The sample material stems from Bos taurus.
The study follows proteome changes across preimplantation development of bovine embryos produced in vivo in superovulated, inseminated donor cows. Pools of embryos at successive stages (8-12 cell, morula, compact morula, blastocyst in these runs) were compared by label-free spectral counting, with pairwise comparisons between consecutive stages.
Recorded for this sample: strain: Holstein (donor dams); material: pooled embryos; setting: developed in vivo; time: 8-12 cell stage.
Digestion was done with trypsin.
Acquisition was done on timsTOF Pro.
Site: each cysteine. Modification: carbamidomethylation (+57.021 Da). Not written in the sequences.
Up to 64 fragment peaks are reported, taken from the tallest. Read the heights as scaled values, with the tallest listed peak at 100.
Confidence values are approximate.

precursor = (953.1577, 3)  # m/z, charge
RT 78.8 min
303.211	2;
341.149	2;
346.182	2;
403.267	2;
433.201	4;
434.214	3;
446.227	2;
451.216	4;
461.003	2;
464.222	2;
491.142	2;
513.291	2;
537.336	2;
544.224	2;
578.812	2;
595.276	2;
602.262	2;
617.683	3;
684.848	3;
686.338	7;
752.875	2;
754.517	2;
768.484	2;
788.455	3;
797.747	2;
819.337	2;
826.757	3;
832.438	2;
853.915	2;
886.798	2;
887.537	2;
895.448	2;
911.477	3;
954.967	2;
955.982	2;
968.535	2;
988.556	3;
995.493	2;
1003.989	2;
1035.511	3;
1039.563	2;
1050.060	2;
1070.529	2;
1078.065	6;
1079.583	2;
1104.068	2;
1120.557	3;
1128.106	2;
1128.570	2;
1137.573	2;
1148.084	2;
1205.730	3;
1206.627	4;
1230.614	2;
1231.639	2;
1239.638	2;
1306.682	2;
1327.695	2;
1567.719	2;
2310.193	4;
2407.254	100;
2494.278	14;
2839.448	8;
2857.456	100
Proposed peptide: YSLSPGVGYLTLHTQDHTVASIDVVGK, probability 90%
Chemical formula: C128H201N33O41 | Calculated monoisotopic mass: 2856.4658 Da | Explained intensity: 70% | Bond coverage: 7 of 26 | Organism: Bos taurus
Marked peaks: 346.182 = b3-H2O | 433.201 = b4-H2O | 451.216 = b4 | 684.848 = y13++ | 686.338 = b7-H2O | 788.455 = y8 | 988.556 = y10 | 1035.511 = b19++ | 1120.557 = b11-H2O | 1327.695 = b25++ | 2310.193 = y22 | 2407.254 = y23 | 2494.278 = y24 | 2857.456 = p